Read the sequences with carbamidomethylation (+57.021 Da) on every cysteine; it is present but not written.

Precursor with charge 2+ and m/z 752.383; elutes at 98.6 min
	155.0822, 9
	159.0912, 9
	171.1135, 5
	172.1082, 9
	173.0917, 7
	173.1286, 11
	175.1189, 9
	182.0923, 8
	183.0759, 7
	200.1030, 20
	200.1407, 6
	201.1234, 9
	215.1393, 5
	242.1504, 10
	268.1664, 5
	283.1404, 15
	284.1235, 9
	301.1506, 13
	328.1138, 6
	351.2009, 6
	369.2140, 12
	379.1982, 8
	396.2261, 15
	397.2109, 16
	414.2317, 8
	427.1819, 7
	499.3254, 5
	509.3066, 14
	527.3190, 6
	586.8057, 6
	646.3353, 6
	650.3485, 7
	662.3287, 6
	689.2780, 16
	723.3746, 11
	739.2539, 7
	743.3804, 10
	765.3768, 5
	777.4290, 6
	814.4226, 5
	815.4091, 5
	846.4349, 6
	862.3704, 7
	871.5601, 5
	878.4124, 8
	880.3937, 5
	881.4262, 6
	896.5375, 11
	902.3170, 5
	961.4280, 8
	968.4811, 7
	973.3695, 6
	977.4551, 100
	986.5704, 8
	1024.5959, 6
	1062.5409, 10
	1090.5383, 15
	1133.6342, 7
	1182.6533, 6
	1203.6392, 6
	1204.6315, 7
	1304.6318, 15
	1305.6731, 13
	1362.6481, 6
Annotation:
155.08,int AT-H2O
172.11,a2
173.09,int AT
182.09,b2-H2O
183.08,b2-NH3
200.10,b2
200.14,y2-H2O
201.12,y2-NH3
215.14,int TL
283.14,b3-H2O
284.12,b3-NH3
301.15,b3
328.11,int PDD
396.23,b4-H2O
397.21,b4-NH3
414.23,b4
427.18,int PDDV
499.33,a5
509.31,b5-H2O
527.32,b5
650.35,y6
689.28,int PDDVFD
743.38,parent-H2O^2
765.38,y7
880.39,y8
977.46,y9
1090.54,y10
Suggested sequence: QATLIPDDVFDAAK
Est. probability: 0.99
Theoretical neutral mass: 1502.7617 Da; Bonds covered: 7 of 13; Precursor neutral mass: 1502.751 Da

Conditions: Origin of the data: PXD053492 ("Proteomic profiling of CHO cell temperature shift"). Organism of origin: Cricetulus griseus. Experimental condition: strain: CHO-K1 (monoclonal antibody producing); material: cells; medium: SFM-II; treatment: 37 °C (no shift). Enzyme: trypsin. For these measurements the instrument was Orbitrap Eclipse and fragmentation was done by HCD.